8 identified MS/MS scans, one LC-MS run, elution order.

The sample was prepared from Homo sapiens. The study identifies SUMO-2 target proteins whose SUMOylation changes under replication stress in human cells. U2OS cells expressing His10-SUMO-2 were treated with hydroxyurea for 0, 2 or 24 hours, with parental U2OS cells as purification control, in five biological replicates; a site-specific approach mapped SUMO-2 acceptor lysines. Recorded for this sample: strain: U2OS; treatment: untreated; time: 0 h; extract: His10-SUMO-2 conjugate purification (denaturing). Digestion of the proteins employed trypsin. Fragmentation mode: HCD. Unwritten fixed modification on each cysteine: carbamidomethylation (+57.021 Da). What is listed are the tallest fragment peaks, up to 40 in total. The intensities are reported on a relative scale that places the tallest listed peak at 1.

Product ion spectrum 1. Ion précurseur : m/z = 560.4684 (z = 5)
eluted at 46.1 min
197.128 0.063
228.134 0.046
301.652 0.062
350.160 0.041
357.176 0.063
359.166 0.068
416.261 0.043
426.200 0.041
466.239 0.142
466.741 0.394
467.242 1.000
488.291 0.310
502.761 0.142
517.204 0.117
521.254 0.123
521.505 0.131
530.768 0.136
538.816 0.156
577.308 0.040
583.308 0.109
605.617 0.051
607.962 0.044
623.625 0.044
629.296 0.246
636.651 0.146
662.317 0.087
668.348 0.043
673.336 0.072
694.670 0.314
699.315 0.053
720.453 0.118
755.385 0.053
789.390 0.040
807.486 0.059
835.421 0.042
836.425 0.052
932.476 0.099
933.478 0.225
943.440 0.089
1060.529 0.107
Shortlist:
  LNECISPVANEM(+15.99)NHLPAHSHDLQR - 90%
Share of listed intensity explained: 28% | Residues whose order the peaks leave open: L1-N2, I5-S6, N10-L15, P16-H18, H20-D21, L22-R24
Matched peaks:
228.13 b2
357.18 b3
416.26 y3
517.20 b4
530.77 y9^2
605.62 y15^3
629.30 y16^3
662.32 y17^3
668.35 y5
694.67 y18^3
699.32 b6-H2O
755.39 y6
943.44 y16^2
1060.53 y9

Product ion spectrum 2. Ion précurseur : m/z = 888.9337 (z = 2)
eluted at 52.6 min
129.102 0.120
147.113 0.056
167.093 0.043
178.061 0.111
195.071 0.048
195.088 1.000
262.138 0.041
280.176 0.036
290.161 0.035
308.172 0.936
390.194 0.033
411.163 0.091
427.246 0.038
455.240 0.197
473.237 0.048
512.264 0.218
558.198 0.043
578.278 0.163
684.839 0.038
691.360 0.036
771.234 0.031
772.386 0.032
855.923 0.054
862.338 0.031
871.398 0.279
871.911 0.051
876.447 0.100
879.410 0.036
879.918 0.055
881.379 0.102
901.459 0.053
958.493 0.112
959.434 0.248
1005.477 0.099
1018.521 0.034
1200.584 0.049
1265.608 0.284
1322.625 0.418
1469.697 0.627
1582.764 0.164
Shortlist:
  GHIFGPYEGQISTQDK - 99%
Share of listed intensity explained: 77% | Residues whose order the peaks leave open: G1-H2, P6-Y7, G9-Q10, S12-T13
Matched peaks:
129.10 y1-H2O
147.11 y1
167.09 a2
195.09 b2
262.14 y2
280.18 a3
290.16 b3-H2O
308.17 b3
390.19 y3
427.25 a4
455.24 b4
473.24 y4-H2O
512.26 b5
578.28 y5
691.36 y6
772.39 b7
876.45 y8
879.92 precursor-H2O^2
1005.48 y9
1265.61 y11
1322.63 y12
1469.70 y13
1582.76 y14

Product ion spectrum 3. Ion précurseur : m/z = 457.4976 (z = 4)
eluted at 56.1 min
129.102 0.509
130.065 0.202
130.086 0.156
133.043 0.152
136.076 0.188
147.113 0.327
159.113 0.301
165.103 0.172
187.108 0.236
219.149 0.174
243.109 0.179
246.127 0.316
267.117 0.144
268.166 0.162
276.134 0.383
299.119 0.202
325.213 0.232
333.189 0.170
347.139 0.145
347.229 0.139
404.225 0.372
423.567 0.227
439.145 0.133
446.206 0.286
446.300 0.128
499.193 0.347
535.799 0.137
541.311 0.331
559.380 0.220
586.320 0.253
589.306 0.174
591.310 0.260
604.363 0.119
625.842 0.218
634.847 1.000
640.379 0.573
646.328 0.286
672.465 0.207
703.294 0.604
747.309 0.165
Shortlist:
  VSVCIPTSEHLSELKK - 90%
Share of listed intensity explained: 40% | Residues whose order the peaks leave open: V1-S2, V3-C4, S8-L11, S12-K15
Matched peaks:
129.10 y1-H2O
130.09 y1-NH3
133.04 imm(C(cam))
147.11 y1
159.11 a2
187.11 b2
268.17 b3-H2O
347.14 internal SVC
423.57 y11^3
446.21 b4
535.80 y9^2
586.32 y10^2
604.36 y5
625.84 y11-H2O^2
634.85 y11^2

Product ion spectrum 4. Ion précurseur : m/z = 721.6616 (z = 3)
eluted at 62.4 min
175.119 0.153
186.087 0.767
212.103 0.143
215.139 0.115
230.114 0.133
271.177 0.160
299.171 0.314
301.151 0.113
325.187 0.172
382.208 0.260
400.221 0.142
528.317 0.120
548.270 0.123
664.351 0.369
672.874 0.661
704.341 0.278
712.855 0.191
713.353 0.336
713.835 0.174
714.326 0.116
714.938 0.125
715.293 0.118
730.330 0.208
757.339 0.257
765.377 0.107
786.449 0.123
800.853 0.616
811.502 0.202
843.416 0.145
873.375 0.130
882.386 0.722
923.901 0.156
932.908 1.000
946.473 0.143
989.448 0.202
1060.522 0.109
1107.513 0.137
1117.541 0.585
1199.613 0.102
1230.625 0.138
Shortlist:
  (+43.01)-AALTYSSGFDHHLGDQSGEK - 90%
Share of listed intensity explained: 50% | Residues whose order the peaks leave open: A1-A2, S7-D10, H11-D15, Q16-K20
Matched peaks:
186.09 b2
215.14 internal LT
271.18 a3
299.17 b3
382.21 b4-H2O
400.22 b4
548.27 y5
757.34 y14^2
800.85 y15^2
873.38 y16-H2O^2
882.39 y16^2
923.90 y17-H2O^2
932.91 y17^2
989.45 y18^2
1107.51 y10

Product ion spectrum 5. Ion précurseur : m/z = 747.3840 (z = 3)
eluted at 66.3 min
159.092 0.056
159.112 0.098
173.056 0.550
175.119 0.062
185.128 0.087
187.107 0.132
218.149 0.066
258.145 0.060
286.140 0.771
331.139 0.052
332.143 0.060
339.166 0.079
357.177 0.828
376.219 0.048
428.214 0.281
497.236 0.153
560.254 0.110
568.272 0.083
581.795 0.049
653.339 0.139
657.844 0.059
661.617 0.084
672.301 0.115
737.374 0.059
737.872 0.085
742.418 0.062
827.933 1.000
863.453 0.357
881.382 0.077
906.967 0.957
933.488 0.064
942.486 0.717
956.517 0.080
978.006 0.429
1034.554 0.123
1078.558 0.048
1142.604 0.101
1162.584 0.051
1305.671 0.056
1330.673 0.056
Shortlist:
  (+43.01)-ELAASAPARPAPASSEIMASAAK - 90%
Share of listed intensity explained: 82% | Residues whose order the peaks leave open: P7-R9, P10-A11, P12-A19, S20-A21, A22-K23
Matched peaks:
173.06 b1
185.13 internal LA
218.15 y2
258.15 a2
286.14 b2
339.17 b3-H2O
357.18 b3
376.22 y4
428.21 b4
497.24 b5-H2O
568.27 b6-H2O
581.80 y12^2
827.93 y17^2
863.45 y18^2
906.97 y19^2
933.49 y20-H2O^2
942.49 y20^2
978.01 y21^2
1034.55 y22^2
1078.56 b11
1162.58 y12
1330.67 y14

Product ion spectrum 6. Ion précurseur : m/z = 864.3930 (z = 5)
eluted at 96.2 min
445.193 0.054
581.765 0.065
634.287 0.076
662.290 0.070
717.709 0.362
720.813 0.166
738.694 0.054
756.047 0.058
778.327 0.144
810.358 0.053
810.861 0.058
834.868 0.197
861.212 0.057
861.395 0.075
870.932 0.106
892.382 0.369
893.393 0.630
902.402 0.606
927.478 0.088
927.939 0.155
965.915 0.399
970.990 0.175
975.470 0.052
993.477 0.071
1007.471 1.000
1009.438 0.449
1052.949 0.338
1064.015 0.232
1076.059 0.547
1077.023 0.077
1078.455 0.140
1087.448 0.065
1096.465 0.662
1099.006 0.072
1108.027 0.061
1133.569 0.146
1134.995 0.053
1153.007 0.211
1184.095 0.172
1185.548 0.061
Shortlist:
  RSAAEM(+15.99)YGSVTEHPSPSPLLSSSFDLDYDFQRDYYDR - 90%
Share of listed intensity explained: 69% | Residues whose order the peaks leave open: R1-M6, Y7-S15, P16-S17, Y28-D29, F30-R37
Matched peaks:
581.77 y8^2
634.29 b18^3
662.29 b6
720.81 y10^2
738.69 b21^3
778.33 y11^2
810.36 b15^2
810.86 b15^2 isotope
834.87 y12^2
892.38 y13^2
893.39 b17-H2O^2
902.40 b17^2
965.92 y14^2
1007.47 b19^2
1009.44 y15^2
1052.95 y16^2
1064.02 b20^2
1096.47 y17^2
1153.01 y18^2
1185.55 b23-H2O^2

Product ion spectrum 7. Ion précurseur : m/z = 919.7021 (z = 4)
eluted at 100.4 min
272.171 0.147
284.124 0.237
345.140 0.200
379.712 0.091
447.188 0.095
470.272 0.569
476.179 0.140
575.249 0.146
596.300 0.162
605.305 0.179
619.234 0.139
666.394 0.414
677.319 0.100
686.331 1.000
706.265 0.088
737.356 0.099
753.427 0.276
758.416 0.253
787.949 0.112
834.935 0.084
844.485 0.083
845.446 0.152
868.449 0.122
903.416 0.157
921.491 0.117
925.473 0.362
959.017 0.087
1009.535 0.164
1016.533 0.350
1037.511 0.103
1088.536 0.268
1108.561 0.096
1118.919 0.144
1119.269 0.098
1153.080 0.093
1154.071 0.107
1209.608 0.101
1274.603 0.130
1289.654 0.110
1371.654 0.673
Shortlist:
  SQEMVTGGILGPGNHLLDSPSLTPGEYGDSPVPTPR - 90%
Share of listed intensity explained: 65% | Residues whose order the peaks leave open: S1-E3, T6-I9, L10-T23, G25-E26, P31-V32, P33-T34, P35-R36
Matched peaks:
272.17 y2
284.12 internal PGE
345.14 b3
447.19 internal PGEY
470.27 y4
476.18 b4
575.25 b5
619.23 internal PGEYGD
666.39 y6
677.32 y13-H2O^2
686.33 y13^2
753.43 y7
868.45 y8
903.42 b9
925.47 y9
1088.54 y10
1153.08 b23^2
1274.60 y12
1371.65 y13

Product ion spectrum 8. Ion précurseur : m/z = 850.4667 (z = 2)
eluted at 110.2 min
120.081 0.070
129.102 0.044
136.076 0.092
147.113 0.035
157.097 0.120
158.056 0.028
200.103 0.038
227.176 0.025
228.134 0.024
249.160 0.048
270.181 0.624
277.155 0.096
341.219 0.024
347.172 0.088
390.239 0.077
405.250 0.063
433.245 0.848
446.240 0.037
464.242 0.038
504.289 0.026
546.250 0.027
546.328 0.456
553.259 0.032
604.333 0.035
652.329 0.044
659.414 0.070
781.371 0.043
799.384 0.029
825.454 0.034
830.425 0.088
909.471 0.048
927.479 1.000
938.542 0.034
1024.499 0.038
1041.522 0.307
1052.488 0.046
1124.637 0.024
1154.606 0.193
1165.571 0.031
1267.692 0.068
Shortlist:
  (+43.01)-LLYILNPPETQVEK - 99%
Share of listed intensity explained: 89% | Residues whose order the peaks leave open: P8-E9, T10-E13
Matched peaks:
129.10 a1
136.08 imm(Y)
147.11 y1
157.10 b1
227.18 internal IL
228.13 internal LN
249.16 internal LY-CO
270.18 b2
277.16 internal LY
341.22 internal ILN
390.24 internal LYI
405.25 a3
433.25 b3
464.24 y8^2
546.33 b4
553.26 internal PPETQ
604.33 y5
652.33 internal PPETQV
659.41 b5
830.43 y7
909.47 y8-H2O
927.48 y8
1024.50 y9-NH3
1041.52 y9
1154.61 y10
1267.69 y11